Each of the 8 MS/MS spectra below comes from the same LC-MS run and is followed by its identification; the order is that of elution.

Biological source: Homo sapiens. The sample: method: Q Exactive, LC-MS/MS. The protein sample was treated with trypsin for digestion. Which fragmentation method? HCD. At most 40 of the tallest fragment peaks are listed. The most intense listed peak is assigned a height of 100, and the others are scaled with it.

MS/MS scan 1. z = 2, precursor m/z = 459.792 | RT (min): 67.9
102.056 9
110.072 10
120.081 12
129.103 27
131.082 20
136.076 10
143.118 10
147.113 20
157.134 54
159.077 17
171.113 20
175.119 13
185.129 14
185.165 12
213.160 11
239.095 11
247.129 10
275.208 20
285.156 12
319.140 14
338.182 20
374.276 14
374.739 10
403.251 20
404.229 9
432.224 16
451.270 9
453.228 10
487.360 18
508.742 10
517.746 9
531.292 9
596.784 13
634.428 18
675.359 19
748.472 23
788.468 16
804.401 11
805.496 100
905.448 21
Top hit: IGNFIVKK (99%)
Fragment ions: 147.113 (y1), 275.208 (y2), 374.276 (y3), 487.360 (y4), 634.428 (y5), 748.472 (y6), 374.739 (y6²⁺), 805.496 (y7), 403.251 (y7²⁺), 171.113 (b2), 285.156 (b3), 432.224 (b4), 129.103 (y1-H2O), 788.468 (y7-NH3), 143.118 (a2), 404.229 (a4), 185.165 (int IV-CO), 213.160 (int IV), 319.140 (int GNF), 120.081 (imm F)

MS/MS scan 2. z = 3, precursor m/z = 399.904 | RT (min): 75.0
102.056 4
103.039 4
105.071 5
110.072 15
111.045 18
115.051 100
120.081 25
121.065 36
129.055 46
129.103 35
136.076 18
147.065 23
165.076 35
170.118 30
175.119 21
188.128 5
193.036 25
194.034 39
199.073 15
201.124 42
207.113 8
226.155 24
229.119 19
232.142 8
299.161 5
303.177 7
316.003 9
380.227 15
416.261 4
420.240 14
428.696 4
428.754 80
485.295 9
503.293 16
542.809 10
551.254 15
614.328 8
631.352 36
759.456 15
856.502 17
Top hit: LDIPKQSIQR (99%)
Fragment ions: 175.119 (y1), 303.177 (y2), 416.261 (y3), 503.293 (y4), 631.352 (y5), 380.227 (y6²⁺), 856.502 (y7), 428.754 (y7²⁺), 485.295 (y8²⁺), 542.809 (y9²⁺), 229.119 (b2), 614.328 (y5-NH3), 420.240 (y7-NH3²⁺), 201.124 (a2)

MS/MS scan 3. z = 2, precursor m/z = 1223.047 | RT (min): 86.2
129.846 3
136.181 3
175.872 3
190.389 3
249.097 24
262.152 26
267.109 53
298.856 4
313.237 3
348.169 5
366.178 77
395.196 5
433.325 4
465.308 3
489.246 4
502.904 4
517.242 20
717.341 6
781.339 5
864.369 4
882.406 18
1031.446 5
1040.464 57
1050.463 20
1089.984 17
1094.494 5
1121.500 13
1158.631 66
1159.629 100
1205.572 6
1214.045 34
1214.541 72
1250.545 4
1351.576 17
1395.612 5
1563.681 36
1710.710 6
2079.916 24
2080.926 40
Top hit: EHVPSGQFPDTEAPATSETSN(+0.98)SR (90%)
Fragment ions: 262.152 (y2), 781.339 (y7), 1050.463 (y10), 1121.500 (y11), 1250.545 (y12), 1351.576 (y13), 2079.916 (y20), 1040.464 (y20²⁺), 1089.984 (y21²⁺), 267.109 (b2), 366.178 (b3), 882.406 (b8), 1094.494 (b10), 1395.612 (b13), 1563.681 (b15), 864.369 (y8-H2O), 1031.446 (y20-H2O²⁺), 249.097 (b2-H2O), 348.169 (b3-H2O), 717.341 (b7-H2O), 1214.045 (prec-H2O²⁺), 1214.541 (prec-NH3²⁺), 517.242 (int PSGQF), 2080.926 (y20 M+1)

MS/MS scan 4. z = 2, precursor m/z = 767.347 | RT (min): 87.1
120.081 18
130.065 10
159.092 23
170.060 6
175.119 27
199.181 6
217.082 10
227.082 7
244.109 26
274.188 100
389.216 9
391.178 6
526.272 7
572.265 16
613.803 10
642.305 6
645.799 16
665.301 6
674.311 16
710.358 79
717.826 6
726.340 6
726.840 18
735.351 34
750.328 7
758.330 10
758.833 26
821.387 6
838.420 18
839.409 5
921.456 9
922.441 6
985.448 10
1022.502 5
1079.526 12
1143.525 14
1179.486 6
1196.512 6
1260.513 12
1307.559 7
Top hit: WGFGTM(+15.99)QPSHDVR (99%)
Fragment ions: 175.119 (y1), 274.188 (y2), 389.216 (y3), 526.272 (y4), 710.358 (y6), 838.420 (y7), 985.448 (y8), 1143.525 (y10), 572.265 (y10²⁺), 645.799 (y11²⁺), 674.311 (y12²⁺), 244.109 (b2), 391.178 (b3), 1260.513 (b11), 821.387 (y7-NH3), 921.456 (y8-CH4SO), 1022.502 (y9-CH4SO), 1079.526 (y10-CH4SO), 613.803 (y11-CH4SO²⁺), 665.301 (y12-H2O²⁺), 1196.512 (b11-CH4SO), 735.351 (prec-CH4SO²⁺), 758.833 (prec-NH3²⁺), 120.081 (imm F), 159.092 (imm W)

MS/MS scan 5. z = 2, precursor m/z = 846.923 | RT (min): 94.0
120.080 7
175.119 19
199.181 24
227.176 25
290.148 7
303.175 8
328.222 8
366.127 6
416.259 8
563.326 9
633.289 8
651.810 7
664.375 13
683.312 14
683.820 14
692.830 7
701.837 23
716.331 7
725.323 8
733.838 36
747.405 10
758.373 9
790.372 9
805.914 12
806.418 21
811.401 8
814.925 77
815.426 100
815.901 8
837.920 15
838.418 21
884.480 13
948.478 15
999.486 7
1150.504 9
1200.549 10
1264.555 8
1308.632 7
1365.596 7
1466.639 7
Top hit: LLTTNSDHM(+15.99)TFLQR (99%)
Fragment ions: 175.119 (y1), 303.175 (y2), 416.259 (y3), 563.326 (y4), 664.375 (y5), 811.401 (y6), 948.478 (y7), 1150.504 (y9), 1264.555 (y10), 1365.596 (y11), 683.312 (y11²⁺), 1466.639 (y12), 733.838 (y12²⁺), 790.372 (y13²⁺), 227.176 (b2), 328.222 (b3), 747.405 (y6-CH4SO), 701.837 (y12-CH4SO²⁺), 725.323 (y12-NH3²⁺), 758.373 (y13-CH4SO²⁺), 199.181 (a2), 837.920 (prec-H2O²⁺), 838.418 (prec-NH3²⁺), 120.080 (imm F), 683.820 (y11²⁺ M+1)

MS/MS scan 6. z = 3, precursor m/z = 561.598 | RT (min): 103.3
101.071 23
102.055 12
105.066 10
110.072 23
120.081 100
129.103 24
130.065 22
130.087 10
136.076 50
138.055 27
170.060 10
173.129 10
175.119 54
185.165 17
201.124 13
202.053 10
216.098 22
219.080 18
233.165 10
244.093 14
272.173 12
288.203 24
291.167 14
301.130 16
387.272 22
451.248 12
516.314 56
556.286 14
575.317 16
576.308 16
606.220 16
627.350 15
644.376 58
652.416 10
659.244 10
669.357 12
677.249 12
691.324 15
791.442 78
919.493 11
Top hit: AM(+15.99)SQDGASQFQEVIR (99%)
Fragment ions: 175.119 (y1), 288.203 (y2), 387.272 (y3), 516.314 (y4), 644.376 (y5), 791.442 (y6), 919.493 (y7), 219.080 (b2), 606.220 (b6), 627.350 (y5-NH3), 451.248 (y7-H2O²⁺), 659.244 (b7-H2O), 216.098 (int SQ), 244.093 (int QD), 101.071 (imm Q), 102.055 (imm E), 120.081 (imm F)

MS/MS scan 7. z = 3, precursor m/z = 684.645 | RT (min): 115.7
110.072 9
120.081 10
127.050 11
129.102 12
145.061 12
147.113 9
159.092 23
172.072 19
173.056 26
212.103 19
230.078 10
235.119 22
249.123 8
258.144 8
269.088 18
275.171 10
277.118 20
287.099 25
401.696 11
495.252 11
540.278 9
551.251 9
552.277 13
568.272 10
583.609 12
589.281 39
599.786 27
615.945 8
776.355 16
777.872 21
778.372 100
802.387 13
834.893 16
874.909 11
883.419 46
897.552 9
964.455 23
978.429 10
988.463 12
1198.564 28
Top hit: N(+0.98)GNPNGEGLPHWPEYNQK (90%); or NGN(+0.98)PNGEGLPHWPEYNQK (10%)
Positional isomers that this scan does not fully resolve.
Fragment ions for the first candidate: 147.113 (y1), 275.171 (y2), 552.277 (y4), 778.372 (y6), 964.455 (y7), 1198.564 (y9), 599.786 (y9²⁺), 777.872 (y13²⁺), 834.893 (y14²⁺), 883.419 (y15²⁺), 589.281 (y15³⁺), 173.056 (b2), 287.099 (b3), 129.102 (y1-H2O), 258.144 (y2-NH3), 874.909 (y15-NH3²⁺), 269.088 (b3-H2O), 145.061 (a2), 172.072 (int GN), 212.103 (int NP), 235.119 (int PH), 568.272 (int PNGEGL), 110.072 (imm H), 159.092 (imm W)

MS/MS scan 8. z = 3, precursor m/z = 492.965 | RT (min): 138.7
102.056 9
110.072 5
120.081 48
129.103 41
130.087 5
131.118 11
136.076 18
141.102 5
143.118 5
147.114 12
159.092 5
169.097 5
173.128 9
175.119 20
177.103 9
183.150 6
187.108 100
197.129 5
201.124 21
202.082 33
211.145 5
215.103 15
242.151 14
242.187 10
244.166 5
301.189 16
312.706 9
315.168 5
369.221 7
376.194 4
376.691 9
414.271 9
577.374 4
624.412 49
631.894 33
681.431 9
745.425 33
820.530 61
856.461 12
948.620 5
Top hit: N(+0.98)VSNLKPVPLIGPK (99%)
Fragment ions: 147.114 (y1), 244.166 (y2), 301.189 (y3), 414.271 (y4), 624.412 (y6), 312.706 (y6²⁺), 820.530 (y8), 948.620 (y9), 631.894 (y12²⁺), 681.431 (y13²⁺), 215.103 (b2), 129.103 (y1-H2O), 130.087 (y1-NH3), 187.108 (a2), 183.150 (int PL-CO), 197.129 (int PV), 202.082 (int SN), 211.145 (int PL), 242.187 (int LK), 315.168 (int SNL), 577.374 (int PVPLIG)